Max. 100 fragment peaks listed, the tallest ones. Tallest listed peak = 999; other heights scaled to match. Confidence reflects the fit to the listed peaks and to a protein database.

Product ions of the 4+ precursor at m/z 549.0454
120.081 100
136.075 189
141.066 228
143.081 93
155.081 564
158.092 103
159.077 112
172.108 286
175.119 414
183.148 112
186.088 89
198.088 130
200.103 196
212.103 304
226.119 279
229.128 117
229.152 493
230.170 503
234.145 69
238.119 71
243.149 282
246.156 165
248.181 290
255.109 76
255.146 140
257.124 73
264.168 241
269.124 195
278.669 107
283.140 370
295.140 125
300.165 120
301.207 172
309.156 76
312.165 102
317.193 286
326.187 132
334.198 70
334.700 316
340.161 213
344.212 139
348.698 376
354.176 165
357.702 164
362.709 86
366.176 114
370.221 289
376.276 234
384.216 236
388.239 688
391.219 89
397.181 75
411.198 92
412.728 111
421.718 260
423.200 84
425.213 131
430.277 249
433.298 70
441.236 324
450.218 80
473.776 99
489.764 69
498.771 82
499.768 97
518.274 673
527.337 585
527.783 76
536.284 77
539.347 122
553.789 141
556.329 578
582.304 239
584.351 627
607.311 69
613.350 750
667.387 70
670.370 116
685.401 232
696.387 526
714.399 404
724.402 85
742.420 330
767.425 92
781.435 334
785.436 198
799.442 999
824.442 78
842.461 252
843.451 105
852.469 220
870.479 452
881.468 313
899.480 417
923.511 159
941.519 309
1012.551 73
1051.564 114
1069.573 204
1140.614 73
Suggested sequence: [TMT6plex]-ASPAGTAGGPGAGAAAGGTGPLAAR, secure, 99%
Formula: C89[13C]4H154N29[15N]O31 | Calculated monoisotopic mass: 2192.1501 Da | Bond coverage: 22 of 24 | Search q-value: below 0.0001 | Order taken from the database: P3-A4, P10-G11
Peak assignments:
799.44 y(9)
613.35 b(5)
388.24 b(2)
584.35 y(6)
556.33 b(4)
155.08 int. GP
696.39 b(6)-H2O
230.17 tag ion
870.48 y(10)
899.48 b(9)
175.12 y(1)
714.40 b(6)
283.14 int. AGGP
781.44 y(9)-H2O
742.42 y(8)
881.47 b(9)-H2O
941.52 y(11)
212.10 int. GGP
317.19 y(3)
226.12 int. PAG
842.46 b(8)
430.28 y(4)
264.17 y(5)²⁺
685.40 y(7)
141.07 int. GT-H2O
852.47 y(10)-H2O
1069.57 y(13)
785.44 b(7)
200.10 int. AGA
269.12 int. GGPG
301.21 b(1)
354.18 int. PGAGA
246.16 y(2)
923.51 y(11)-H2O
425.21 int. PGAGAA
300.17 y(3)-NH3
229.13 y(2)-NH3
1051.56 y(13)-H2O
159.08 int. GT
158.09 y(1)-NH3
143.08 int. AA
767.43 b(7)-H2O
391.22 y(9)-H2O²⁺
186.09 int. AGG
362.71 y(8)-H2O²⁺
824.44 b(8)-H2O
1140.61 y(14)
257.12 int. GAGA
1012.55 y(12)
334.20 y(7)-H2O²⁺
667.39 y(7)-H2O

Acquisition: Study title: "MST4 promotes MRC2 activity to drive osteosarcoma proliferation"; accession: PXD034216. The sample analysed here came from Homo sapiens. Experimental condition: strain: SaOS-2; material: osteosarcoma cells; tmt mix: MST4 overexpression and empty vector control, three replicates each. The protease here was trypsin. Spectra from Orbitrap Fusion, fragmentation method HCD.